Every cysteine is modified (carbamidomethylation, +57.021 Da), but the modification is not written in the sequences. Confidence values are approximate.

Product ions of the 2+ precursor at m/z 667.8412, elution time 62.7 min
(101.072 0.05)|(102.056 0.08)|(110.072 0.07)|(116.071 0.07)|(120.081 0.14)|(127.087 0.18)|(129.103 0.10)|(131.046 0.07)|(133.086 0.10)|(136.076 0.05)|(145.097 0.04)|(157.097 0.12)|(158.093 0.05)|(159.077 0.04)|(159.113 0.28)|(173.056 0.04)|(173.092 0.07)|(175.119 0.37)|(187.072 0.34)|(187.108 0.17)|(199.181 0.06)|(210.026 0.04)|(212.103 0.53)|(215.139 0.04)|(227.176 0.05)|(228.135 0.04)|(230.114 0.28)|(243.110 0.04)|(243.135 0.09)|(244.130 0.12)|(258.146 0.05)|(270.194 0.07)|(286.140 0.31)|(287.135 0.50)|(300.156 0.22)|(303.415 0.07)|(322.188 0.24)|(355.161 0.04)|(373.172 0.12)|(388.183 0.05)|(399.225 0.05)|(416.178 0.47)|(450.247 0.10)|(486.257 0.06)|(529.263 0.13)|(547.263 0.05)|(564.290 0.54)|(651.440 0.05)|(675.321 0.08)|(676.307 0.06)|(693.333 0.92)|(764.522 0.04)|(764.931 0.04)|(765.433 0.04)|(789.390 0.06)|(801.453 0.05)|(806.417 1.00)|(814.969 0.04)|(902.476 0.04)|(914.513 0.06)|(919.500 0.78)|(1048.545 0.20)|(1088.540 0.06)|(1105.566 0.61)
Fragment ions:
imm Q 101.072
imm E 102.056
imm F 120.081
internal VG-CO 129.103
b1+ 131.046
internal VG 157.097
y1-NH3+ 158.093
internal GE-CO 159.077
y1+ 175.119
internal GE 187.072
internal LL-CO 199.181
b2-H2O+ 212.103
internal EL-CO 215.139
internal LL 227.176
b2+ 230.114
internal NQ 243.110
internal EL 243.135
internal VGE 286.140
b3+ 287.135
internal GEL 300.156
y2+ 322.188
a4+ 388.183
internal VGEL 399.225
b4+ 416.178
y3+ 450.247
b5+ 529.263
y4-NH3+ 547.263
y4+ 564.290
y5-H2O+ 675.321
y5-NH3+ 676.307
y5+ 693.333
y6-NH3+ 789.390
y6+ 806.417
y7-NH3+ 902.476
y7+ 919.500
y8+ 1048.545
y9-NH3+ 1088.540
y9+ 1105.566
Likeliest peptide: [+43.0058]-SVGELLENQFR
ID confidence: fairly confident, 90%
Alternatives: -
Formula: C57H91N17O20
Theoretical neutral mass: 1333.6626 Da
Explained intensity: 82%
Protein match: DNA-directed RNA polymerase subunit beta (rpoB, A0A0S4KTQ2)

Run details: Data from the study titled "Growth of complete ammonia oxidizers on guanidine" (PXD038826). Sample species: Candidatus Nitrospira inopinata. The proteins had been digested by trypsin. Data were collected with HCD fragmentation on Q Exactive HF.